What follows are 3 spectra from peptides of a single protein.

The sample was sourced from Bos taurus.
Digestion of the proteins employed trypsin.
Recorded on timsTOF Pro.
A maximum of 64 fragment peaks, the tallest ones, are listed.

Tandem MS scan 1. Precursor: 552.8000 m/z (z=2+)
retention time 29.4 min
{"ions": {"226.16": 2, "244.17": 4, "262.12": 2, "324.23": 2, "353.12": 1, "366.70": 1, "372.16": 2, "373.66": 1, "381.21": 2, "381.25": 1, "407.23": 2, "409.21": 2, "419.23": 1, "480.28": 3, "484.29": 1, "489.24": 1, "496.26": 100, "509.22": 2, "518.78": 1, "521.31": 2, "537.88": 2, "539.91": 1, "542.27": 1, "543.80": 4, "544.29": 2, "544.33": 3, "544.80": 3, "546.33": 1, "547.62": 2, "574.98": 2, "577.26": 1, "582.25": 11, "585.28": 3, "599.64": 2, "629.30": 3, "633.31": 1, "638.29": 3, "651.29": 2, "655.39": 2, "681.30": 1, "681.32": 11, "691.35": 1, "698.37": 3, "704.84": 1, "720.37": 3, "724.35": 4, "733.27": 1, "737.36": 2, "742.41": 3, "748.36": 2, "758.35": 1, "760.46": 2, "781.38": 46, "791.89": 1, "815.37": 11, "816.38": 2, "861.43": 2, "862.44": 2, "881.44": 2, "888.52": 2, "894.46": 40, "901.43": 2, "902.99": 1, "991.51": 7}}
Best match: LPLGSTEYPK, almost certain
Assignments:
y9(2+): 496.26
y7: 781.38
y8: 894.46
y9: 991.51
precursor-H2O(2+): 543.80
y2: 244.17
y6: 724.35
precursor-NH3(2+) 13C: 544.80
b7: 698.37
precursor-NH3(2+): 544.29
b8: 861.43
y3: 407.23
b3: 324.23
b4: 381.25

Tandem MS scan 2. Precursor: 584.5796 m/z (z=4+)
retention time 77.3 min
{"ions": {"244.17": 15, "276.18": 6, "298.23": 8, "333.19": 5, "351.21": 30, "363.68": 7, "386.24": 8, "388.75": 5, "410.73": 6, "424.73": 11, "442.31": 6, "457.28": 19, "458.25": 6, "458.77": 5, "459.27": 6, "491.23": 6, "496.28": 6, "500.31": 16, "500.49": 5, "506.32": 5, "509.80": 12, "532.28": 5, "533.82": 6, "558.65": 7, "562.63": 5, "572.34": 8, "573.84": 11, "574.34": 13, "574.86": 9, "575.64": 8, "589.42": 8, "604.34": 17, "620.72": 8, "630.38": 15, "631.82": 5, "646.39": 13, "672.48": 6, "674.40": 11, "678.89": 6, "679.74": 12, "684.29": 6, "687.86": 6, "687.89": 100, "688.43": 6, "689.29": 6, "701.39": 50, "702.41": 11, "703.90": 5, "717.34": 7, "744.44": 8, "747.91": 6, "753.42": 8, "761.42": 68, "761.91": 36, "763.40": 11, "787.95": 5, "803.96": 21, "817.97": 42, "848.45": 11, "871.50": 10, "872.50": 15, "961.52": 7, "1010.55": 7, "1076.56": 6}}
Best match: KLSLFGDSIDIFKGIPFAAAPK, almost certain
Assignments:
y13(2+): 687.89
b7: 761.42
y7: 701.39
b15(2+): 817.97
y7(2+): 351.21
y5: 457.28
y6: 604.34
y10(2+): 500.31
y12(2+): 630.38
y2: 244.17
y11(2+) 13C: 574.34
b6: 646.39
b8(2+): 424.73
y11(2+): 573.84
b8: 848.45
y9: 871.50
y4: 386.24
b5-NH3: 572.34
y14(2+): 744.44
b9: 961.52
y13-H2O(2+): 678.89
b10: 1076.56
y15(2+): 787.95
int(FKG): 333.19

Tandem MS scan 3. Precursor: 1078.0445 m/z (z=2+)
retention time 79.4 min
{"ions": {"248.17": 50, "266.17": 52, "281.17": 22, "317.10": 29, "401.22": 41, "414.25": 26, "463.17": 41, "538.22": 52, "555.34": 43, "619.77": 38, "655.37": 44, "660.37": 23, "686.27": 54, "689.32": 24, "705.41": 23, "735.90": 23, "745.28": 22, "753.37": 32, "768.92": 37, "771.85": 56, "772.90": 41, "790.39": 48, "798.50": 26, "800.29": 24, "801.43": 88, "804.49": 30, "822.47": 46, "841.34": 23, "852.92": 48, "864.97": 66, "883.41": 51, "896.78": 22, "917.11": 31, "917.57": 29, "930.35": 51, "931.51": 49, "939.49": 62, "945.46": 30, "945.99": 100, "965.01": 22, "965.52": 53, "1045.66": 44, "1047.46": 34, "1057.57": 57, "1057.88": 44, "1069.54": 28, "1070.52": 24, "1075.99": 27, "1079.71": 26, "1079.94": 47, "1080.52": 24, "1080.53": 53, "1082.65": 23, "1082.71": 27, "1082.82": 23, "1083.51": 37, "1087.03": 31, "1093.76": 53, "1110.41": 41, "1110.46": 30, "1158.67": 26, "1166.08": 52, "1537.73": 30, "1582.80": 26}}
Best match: (-17.03)-QDVTEEDFYKLVSGLTVTK, almost certain
Assignments:
y15(2+): 864.97
b5-H2O: 538.22
b8-NH3: 930.35
y2: 248.17
y10: 1045.66
b9: 1110.41
b10(2+): 619.77
y8: 804.49
b17-H2O(2+): 945.46
b13: 1537.73
y9: 917.57
precursor-NH3(2+): 1069.54
b7: 800.29
y7: 705.41
y13(2+): 735.90
y17(2+): 965.01

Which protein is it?
Bile salt-activated lipase (CEL, P30122).

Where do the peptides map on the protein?
KLSLFGDSIDIFKGIPFAAAPK (37-58), LPLGSTEYPK (290-299), QDVTEEDFYKLVSGLTVTK (355-373).

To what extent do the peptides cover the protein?
Covered residues: 51/597 (9%).